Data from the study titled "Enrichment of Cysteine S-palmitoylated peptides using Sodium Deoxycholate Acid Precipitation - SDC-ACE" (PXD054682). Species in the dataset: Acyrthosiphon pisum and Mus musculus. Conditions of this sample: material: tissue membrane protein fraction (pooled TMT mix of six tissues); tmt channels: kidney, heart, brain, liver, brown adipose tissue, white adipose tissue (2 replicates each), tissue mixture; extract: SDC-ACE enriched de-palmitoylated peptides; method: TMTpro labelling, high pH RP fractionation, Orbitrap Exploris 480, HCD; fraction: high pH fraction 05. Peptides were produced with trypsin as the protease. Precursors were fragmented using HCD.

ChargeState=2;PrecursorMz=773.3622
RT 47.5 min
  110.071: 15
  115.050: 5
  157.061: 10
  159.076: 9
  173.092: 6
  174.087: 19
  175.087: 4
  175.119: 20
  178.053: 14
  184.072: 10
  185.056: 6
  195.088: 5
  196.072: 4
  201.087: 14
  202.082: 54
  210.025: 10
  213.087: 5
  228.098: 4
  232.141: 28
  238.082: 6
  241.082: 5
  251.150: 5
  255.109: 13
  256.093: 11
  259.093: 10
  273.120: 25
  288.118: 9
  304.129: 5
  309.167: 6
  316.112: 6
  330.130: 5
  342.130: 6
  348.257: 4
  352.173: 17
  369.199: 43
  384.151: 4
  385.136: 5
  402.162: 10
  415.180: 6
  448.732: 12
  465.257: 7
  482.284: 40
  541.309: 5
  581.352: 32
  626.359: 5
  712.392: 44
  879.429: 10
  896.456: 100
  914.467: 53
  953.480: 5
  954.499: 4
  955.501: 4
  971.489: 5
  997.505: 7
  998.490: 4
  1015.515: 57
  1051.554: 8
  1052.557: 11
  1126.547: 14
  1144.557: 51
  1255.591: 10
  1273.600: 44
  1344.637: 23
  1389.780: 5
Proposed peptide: NSAEETW(ox)MVIHGR
Est. probability: 95%
Modifications: oxidation on W7 | Calculated monoisotopic mass: 1544.7042 Da | Precursor error: +3.7 ppm | Matched intensity: 74% | Precursor neutral mass: 1544.710 Da
Peak annotations:
  1015.515 y8+
  202.082 b2+
  914.467 y7+
  1144.557 y9+
  1273.600 y10+
  712.392 y6+
  369.199 y3+
  482.284 y4+
  581.352 y5+
  232.141 y2+
  273.120 b3+
  1344.637 y11+
  175.119 y1+
  174.087 a2+
  352.173 y3-NH3+
  110.071 immonium H
  1126.547 y9-H2O+
  201.087 AE internal
  255.109 b3-H2O+
  256.093 b3-NH3+
  1255.591 y10-H2O+
  402.162 b4+
  184.072 b2-H2O+
  259.093 EE internal
  159.076 SA internal
  288.118 SAE internal
  997.505 y8-H2O+
  465.257 y4-NH3+
  173.092 AE-CO internal
  185.056 b2-NH3+
  330.130 AEE internal
  251.150 IH internal
  304.129 TW(ox) internal
  241.082 EE-H2O internal
  385.136 b4-NH3+
  195.088 HG internal
  998.490 y8-NH3+
  384.151 b4-H2O+